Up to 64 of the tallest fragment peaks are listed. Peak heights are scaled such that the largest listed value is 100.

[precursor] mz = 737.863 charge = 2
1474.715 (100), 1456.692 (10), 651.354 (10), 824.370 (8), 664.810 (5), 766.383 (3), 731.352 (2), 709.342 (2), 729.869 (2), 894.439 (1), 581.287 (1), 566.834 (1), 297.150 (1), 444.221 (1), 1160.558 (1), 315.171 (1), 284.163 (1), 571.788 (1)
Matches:
1) WKEHQDPQAAHK: 0.99
Modified residues: none
Chemical formula: C65H95N21O19
Cleavages seen: 6 of 11
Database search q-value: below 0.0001
Precursor neutral mass: 1473.711 Da
Residues the ladder does not order: W1-K2, P7-H11
Marked peaks: b3 = 444.221 | b4 = 581.287 | y6 = 651.354 | b11²⁺ = 664.810 | b5 = 709.342 | y7 = 766.383 | b6 = 824.370 | y8 = 894.439 | y10 = 1160.558 | precursor = 1474.715

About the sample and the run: This one is from Caulobacter vibrioides NA1000. Conditions of this sample: strain: NA1000; medium: PYE. The peptides come from proteins digested with trypsin. Measured on timsTOF Pro.